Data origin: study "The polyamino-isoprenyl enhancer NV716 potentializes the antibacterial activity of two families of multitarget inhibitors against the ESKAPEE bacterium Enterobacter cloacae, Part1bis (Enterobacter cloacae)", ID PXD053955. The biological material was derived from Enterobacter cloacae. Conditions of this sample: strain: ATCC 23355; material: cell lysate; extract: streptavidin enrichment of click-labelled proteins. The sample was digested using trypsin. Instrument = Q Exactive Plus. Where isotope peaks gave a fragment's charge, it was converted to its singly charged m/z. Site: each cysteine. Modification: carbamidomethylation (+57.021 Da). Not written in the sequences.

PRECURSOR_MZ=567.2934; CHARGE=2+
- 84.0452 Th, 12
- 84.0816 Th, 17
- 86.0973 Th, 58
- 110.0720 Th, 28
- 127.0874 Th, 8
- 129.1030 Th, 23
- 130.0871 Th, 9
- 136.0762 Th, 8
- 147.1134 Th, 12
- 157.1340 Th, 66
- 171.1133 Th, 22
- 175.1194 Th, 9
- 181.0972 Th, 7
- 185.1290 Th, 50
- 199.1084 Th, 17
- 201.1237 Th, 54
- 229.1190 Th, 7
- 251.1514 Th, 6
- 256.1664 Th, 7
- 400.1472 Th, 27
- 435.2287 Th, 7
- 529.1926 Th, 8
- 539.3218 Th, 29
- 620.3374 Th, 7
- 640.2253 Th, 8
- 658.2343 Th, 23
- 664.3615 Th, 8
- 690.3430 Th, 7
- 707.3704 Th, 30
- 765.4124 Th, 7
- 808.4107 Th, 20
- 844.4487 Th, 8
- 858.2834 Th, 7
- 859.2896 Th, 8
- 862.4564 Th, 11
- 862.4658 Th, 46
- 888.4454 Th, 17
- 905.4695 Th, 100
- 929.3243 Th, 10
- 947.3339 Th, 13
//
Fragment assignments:
84.08 imm. K-NH3
86.10 imm. L/I
129.10 y(1)-H2O
130.09 y(1)-NH3
147.11 y(1)
201.12 a(2)
229.12 b(2)
620.34 y(6)
690.34 y(7)-NH3
707.37 y(7)
808.41 y(8)
888.45 y(9)-NH3
905.47 y(9)
Suggested sequence: DLPTSGSASK[Carbamyl]K, 0.85 / none of these, 0.15
Modified residues: carbamylation on K10; Molecular formula: C46H80N14O19; Precursor error: -0.1 ppm; Matched intensity: 44%; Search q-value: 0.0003; Source protein: DNA topoisomerase 1 (topA, A0ABD0BXG8); Taxon: Enterobacter cloacae; Measured neutral mass: 1132.572 Da; Residues whose order the peaks leave open: D1-L2, G6-K10